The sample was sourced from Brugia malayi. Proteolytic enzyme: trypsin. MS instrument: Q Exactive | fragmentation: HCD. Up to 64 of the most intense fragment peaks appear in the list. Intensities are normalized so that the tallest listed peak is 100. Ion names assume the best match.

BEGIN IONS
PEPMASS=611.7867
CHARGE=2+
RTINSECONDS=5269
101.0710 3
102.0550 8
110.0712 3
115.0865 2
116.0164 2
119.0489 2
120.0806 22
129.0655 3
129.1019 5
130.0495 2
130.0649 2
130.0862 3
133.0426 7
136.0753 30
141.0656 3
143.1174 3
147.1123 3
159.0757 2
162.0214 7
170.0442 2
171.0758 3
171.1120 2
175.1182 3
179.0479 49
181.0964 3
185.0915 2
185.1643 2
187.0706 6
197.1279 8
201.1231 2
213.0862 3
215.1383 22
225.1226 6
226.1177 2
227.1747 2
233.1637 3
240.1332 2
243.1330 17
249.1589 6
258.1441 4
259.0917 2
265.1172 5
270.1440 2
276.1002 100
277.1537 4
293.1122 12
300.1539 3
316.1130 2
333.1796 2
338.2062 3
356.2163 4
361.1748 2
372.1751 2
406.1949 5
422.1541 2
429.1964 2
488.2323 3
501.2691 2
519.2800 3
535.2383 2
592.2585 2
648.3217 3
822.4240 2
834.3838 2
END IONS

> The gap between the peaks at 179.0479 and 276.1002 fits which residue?
It works out to 97.0523, which fits proline (P) (residue mass 97.0528).

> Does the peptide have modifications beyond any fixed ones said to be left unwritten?
Yes. To be listed: carbamidomethylation on C10.

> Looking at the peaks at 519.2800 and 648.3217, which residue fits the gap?
The spacing comes out at 129.0417. That corresponds to glutamate (E), residue mass 129.0426.

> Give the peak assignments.
y1 +C[Carbamidomethyl] (179.0479); y2 +P (276.1002); b2 +EL (243.1330); b3 +I (356.2163); b4 +Y (519.2800); b5 +E (648.3217); b2-H2O (225.1226); b3-H2O (338.2062); b4-H2O (501.2691); a1 (102.0550); a2 (215.1383); LG-CO internal (143.1174); GE-CO internal (159.0757); LG internal (171.1120); GE internal (187.0706); LI internal (227.1747); IY-CO internal (249.1589); YE-CO internal (265.1172); IY internal (277.1537); YE internal (293.1122); ELG internal (300.1539); IYE internal (406.1949); ELGE internal (429.1964); imm C(cam) (133.0426); imm Y (136.0753)

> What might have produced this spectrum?
1. ELIYELGEPC[Carbamidomethyl] [secure]